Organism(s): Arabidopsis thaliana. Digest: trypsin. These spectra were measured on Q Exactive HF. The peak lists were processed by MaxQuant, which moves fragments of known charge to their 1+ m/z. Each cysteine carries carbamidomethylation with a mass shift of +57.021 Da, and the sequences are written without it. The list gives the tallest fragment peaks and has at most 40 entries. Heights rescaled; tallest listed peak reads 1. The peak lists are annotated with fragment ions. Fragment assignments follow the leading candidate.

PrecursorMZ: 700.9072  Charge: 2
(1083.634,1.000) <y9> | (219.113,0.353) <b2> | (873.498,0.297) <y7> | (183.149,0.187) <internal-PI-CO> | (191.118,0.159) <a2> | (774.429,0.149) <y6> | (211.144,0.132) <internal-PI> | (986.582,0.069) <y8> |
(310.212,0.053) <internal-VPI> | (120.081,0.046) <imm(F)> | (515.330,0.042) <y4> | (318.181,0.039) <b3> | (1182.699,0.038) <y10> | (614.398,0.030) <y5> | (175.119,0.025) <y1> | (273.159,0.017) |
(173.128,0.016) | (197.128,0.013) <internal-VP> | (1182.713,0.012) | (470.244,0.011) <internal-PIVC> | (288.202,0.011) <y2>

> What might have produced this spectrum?
AFVPIVCVNLLR
How sure: firm
Competing matches: nothing close

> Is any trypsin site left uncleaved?
No missed sites.